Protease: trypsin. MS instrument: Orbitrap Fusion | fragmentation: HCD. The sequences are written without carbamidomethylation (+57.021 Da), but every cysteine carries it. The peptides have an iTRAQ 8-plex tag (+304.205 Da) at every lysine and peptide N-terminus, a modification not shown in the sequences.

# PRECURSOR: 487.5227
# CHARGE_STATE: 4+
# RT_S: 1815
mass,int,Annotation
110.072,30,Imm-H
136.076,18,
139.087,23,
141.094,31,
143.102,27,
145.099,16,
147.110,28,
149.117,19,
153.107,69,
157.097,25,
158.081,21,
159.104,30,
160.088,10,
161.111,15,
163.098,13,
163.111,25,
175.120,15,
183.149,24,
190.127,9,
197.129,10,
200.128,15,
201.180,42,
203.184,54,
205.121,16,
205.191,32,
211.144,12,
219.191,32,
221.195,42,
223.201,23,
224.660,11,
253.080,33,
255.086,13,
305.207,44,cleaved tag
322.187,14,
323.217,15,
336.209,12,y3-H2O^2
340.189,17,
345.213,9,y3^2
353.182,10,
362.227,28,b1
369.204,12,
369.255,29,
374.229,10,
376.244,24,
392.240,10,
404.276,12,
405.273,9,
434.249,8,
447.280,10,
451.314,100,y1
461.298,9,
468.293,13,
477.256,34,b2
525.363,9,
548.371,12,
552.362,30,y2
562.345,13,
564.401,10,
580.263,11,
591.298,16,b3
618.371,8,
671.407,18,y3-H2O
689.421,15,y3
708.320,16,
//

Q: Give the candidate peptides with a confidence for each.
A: GDNQSPIELHTK (99%)

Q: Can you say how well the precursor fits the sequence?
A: With a calculated m/z of 487.5243, the error comes to -3.4 ppm.

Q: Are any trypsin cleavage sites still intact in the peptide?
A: No, none.

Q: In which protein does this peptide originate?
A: Carbonic anhydrase 3 (CA3, Q5S1S4), residues 25 to 36; the same sequence is also encoded elsewhere (other genes: 10).

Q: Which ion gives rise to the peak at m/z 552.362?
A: At m/z 552.362 the ion is y2, which denotes the last 2 residues (TK), charge 1+.